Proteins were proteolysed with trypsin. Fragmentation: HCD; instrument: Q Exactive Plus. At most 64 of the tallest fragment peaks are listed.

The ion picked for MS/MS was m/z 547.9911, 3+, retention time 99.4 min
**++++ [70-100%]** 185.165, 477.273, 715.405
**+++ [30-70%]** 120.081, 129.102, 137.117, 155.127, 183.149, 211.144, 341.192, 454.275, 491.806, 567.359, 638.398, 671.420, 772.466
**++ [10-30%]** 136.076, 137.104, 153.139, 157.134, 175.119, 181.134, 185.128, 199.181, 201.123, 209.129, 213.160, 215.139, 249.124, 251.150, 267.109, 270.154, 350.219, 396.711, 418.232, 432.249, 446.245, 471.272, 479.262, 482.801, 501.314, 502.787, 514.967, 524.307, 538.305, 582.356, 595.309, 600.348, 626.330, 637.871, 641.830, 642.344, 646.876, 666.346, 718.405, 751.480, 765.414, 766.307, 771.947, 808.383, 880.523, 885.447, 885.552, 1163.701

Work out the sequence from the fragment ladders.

The precursor's neutral mass is 1640.951 Da, given m/z 547.9911 and charge 3+.

y ions: C-terminus first, starting mass water plus a proton (19.018):
y1 155.127: +136.109 = K(+8.01)
y2 270.154: +115.027 = D
y3 341.192: +71.038 = A
y4 454.275: +113.083 = L/I
y5 567.359: +113.084 = L/I
y6 638.398: +71.039 = A
y7 751.480: +113.082 = L/I
y8 880.523: +129.043 = E
y? 1163.701: +283.178 = a gap (residues unknown)
Interval from the last y ion to the full peptide (MH+): 478.26 = a gap (residues unknown)

Beginning at a proton (1.007), read the b ions from the N-terminus:
b2 213.160: +212.153 = a gap that could be L/I + V
b3 350.219: +137.059 = H
b4 479.262: +129.043 = E
b5 626.330: +147.068 = F

The complement of y 880.523 lies 136.11 from b 626.330: K(+8.01)

That gives <212.153>HEFK[+8.0142]ELALLADK[+8.0142]; these steps do not settle the rest. L is written for L/I.

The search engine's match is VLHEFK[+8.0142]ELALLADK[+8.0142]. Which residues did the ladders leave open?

- VL: calculated 212.152, observed 212.153
Whole peptide: calculated 1640.947 Da, measured 1640.951.

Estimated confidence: confident, 99%
Annotated peaks:
- y12^2+, 715.405
- y12^3+, 477.273
- a2, 185.165
- y6, 638.398
- y1-18, 137.117
- y5, 567.359
- y4, 454.275
- y1, 155.127
- y3, 341.192
- imm. F, 120.081
- y7, 751.480
- y13^3+, 514.967
- y2, 270.154
- b3, 350.219
- int(HE), 267.109
- int(LA), 185.128
- b2, 213.160
- y8, 880.523
- b4, 479.262
- y13^2+, 771.947
- b5, 626.330
- y11-18^2+, 637.871
- b8^2+, 502.787
- int(LA-28), 157.134
- y11^2+, 646.876
- b7^2+, 446.245
- b9^2+, 538.305
- y10, 1163.701
- y8-17^2+, 432.249
- int(LH), 251.150
- y10^2+, 582.356